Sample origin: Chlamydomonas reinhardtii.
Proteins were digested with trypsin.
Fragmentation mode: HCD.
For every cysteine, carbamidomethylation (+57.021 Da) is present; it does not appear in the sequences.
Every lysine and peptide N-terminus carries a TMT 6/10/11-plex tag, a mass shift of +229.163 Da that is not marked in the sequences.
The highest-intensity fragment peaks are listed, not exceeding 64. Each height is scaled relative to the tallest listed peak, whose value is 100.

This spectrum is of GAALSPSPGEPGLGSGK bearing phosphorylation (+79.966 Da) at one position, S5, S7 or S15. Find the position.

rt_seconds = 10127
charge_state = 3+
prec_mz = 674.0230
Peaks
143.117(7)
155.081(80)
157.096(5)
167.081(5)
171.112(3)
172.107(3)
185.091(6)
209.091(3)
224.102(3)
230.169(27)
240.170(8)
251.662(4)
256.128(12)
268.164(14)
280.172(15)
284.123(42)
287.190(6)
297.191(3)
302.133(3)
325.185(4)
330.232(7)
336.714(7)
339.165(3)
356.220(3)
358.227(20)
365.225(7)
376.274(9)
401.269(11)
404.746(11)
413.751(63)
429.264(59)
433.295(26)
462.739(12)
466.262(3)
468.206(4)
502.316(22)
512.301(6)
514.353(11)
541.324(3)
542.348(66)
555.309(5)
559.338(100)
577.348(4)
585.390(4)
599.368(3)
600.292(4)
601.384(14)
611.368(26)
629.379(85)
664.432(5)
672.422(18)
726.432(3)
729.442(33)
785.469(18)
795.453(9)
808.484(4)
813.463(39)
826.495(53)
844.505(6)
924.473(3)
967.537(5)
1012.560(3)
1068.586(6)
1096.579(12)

Supporting ion data: y_7^2 at 462.739, b_7 at 813.463 and b_10 at 1096.579. Fit: S15, not S7. The site that agrees with b_5 at 629.379, b_7 at 813.463 and b_10 at 1096.579 is S15 and not S5. GAALSPSPGEPGLGS[Phospho]GK, modified at S15.

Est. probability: 0.99
Matched peaks: 559.338 = y_4-98, 629.379 = b_5, 155.081 = int. PG, 542.348 = b_4, 413.751 = y_7-98^2, 429.264 = b_3, 826.495 = y_7-98, 284.123 = int. PGE, 813.463 = b_7, 729.442 = y_6-98, 230.169 = intact tag, 611.368 = b_5-18, 433.295 = y_2, 502.316 = y_3-98, 358.227 = b_2, 672.422 = y_5-98, 785.469 = a_7, 280.172 = y_4-98^2, 601.384 = a_5, 268.164 = int. PGL, 1096.579 = b_10, 462.739 = y_7^2, 514.353 = a_4, 401.269 = a_3, 376.274 = y_1, 795.453 = b_7-18, 336.714 = y_5-98^2, 365.225 = y_6-98^2, 143.117 = int. GL-28, 330.232 = a_2, 1068.586 = a_10, 185.091 = int. SP, 287.190 = b_1, 967.537 = b_9, 167.081 = int. SP-18, 555.309 = y_10-98^2, 157.096 = int. SP-28, 325.185 = int. PGLG, 251.662 = y_3-98^2, 600.292 = y_3, 468.206 = int. PSPGE, 1012.560 = y_9-98, 924.473 = y_7, 726.432 = b_6, 339.165 = int. PSPG, 171.112 = int. GL